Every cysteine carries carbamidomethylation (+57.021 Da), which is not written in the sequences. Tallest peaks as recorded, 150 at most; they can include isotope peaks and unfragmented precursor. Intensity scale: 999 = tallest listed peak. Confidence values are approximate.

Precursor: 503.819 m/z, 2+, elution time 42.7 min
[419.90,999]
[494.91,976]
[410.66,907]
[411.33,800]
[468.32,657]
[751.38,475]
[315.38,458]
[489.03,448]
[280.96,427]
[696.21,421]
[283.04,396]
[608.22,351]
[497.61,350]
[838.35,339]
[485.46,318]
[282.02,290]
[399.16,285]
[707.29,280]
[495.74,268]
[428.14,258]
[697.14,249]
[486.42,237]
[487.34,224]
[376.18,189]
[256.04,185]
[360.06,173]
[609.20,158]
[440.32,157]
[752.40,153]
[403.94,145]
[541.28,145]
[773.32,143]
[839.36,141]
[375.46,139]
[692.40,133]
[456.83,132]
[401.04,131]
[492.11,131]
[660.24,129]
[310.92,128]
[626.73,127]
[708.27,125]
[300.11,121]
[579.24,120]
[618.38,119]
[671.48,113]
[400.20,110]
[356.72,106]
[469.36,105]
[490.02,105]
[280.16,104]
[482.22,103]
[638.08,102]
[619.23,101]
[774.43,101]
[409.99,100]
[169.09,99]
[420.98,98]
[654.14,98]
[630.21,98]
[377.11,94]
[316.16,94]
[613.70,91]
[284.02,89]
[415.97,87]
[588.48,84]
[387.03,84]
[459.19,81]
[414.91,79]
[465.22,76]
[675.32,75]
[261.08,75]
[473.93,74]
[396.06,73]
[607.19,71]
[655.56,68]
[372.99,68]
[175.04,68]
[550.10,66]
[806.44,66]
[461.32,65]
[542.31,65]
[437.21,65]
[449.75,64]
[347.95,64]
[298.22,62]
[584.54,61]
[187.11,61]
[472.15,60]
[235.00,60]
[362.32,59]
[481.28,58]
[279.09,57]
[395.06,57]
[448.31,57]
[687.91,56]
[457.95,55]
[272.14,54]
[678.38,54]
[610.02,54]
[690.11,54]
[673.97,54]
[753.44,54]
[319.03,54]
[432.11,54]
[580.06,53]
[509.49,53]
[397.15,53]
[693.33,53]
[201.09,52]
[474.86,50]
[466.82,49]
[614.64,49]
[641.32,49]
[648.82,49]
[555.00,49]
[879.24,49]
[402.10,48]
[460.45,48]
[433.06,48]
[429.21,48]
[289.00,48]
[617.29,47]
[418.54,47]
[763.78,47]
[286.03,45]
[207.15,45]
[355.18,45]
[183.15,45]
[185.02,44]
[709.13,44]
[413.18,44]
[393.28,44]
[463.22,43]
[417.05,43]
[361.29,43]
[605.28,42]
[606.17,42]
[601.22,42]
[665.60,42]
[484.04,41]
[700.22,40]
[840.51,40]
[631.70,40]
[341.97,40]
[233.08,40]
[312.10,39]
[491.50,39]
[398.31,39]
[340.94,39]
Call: APSPLLLPAK
Posterior probability: 99%
Modifications: none
Molecular formula: C48H83N11O12
Measured neutral mass: 1005.623 Da
Order not fixed by the main ion series: P4-L5, P8-K10
Assigned peaks:
169.09: b2
256.04: b3
376.18: y7++
419.90: y8++
428.14: y4
429.21: y4 M+1
468.32: y9++
494.91: parent-H2O++
541.28: y5
542.31: y5 M+1
579.24: b6
580.06: b6 M+1
692.40: b7
693.33: b7 M+1
751.38: y7
752.40: y7 M+1
838.35: y8
839.36: y8 M+1

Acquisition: The sample was digested using trypsin. For these spectra the fragmentation method was CID. Fragment tolerance: 0.5 m/z.